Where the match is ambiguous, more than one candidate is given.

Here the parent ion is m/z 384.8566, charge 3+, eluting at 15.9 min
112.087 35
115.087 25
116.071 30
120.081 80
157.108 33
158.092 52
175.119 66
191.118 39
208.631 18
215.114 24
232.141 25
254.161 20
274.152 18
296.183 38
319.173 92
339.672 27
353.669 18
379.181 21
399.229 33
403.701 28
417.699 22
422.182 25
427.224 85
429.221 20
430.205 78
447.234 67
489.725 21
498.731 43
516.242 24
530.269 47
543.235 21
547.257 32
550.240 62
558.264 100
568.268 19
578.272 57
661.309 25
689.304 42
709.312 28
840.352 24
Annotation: 112.087 (R-NH3 immonium); 157.108 (b2^2); 158.092 (y1-NH3); 175.119 (y1); 215.114 (y2-NH3); 232.141 (y2); 296.183 (b2-NH3); 319.173 (y3); 353.669 (b5^2); 379.181 (parent-NH3^3); 417.699 (b6^2); 427.224 (b3-NH3); 429.221 (y4-H2O); 430.205 (y4-NH3); 447.234 (y4); 489.725 (b8^2); 498.731 (y8^2); 558.264 (b4-NH3); 578.272 (y5); 689.304 (b5-NH3); 709.312 (y6); 840.352 (y7)
Likeliest peptide: RRMMMQSGR, probability 0.99
Elemental formula: C43H81N19O12S3 | Monoisotopic mass: 1151.5474 Da | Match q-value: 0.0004 | Order taken from the database: none

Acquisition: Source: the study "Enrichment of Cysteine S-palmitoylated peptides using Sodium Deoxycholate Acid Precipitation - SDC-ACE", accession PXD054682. Species in the dataset: Acyrthosiphon pisum and Mus musculus. The study introduces SDC-ACE, an enrichment method for S-palmitoylated peptides based on their co-precipitation with sodium deoxycholate under acidic conditions. It is applied to mouse brain, to six mouse tissues compared by TMTpro labelling, and to brains of diabetic db/db mice versus wild type. Peptides were produced with trypsin as the protease. Fragmentation method: HCD.